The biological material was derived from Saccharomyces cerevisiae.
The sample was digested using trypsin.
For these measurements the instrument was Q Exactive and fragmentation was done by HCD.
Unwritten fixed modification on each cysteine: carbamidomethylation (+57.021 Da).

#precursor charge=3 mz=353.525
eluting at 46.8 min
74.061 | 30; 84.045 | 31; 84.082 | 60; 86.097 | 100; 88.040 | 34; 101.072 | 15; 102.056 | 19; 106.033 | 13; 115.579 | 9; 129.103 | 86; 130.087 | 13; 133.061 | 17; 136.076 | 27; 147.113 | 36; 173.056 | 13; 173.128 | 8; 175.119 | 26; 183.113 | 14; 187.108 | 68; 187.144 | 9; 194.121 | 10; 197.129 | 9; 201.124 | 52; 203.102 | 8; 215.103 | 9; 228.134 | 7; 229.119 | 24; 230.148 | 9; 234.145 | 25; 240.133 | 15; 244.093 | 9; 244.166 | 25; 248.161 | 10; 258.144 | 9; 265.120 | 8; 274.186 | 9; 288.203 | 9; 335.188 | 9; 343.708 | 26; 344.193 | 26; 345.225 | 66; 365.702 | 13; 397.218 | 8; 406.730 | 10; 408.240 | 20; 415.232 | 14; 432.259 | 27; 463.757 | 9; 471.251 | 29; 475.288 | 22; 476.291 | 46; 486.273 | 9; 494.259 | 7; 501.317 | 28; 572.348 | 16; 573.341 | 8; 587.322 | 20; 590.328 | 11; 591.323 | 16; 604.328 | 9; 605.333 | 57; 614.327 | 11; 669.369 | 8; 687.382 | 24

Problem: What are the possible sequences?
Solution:
* DQKPGTSGLR (prob. 99%)

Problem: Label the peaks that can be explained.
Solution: immonium L/I (86.097), y3 (345.225), immonium K-NH3 (84.082), a1 (88.040), immonium Q-NH3 (84.045), immonium T (74.061), y4 (432.259), y1 (175.119), y7^2 (344.193), y7 (687.382), y8^2 (408.240), internal SGL-H2O (240.133), immonium Q (101.072), y4-NH3 (415.232), y6 (590.328), y9-NH3^2 (463.757), b2 (244.093), y7-H2O^2 (335.188), y2 (288.203), internal SGL (258.144), y7-H2O (669.369)

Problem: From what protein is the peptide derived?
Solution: Phosphoglucomutase 2 (PGM2, P37012), residues 15 to 24 (not unique: other genes encoding it, 1).

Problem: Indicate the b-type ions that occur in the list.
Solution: b2.

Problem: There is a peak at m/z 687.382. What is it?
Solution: The m/z 687.382 peak is y7, meaning the last 7 residues (PGTSGLR), charge 1+.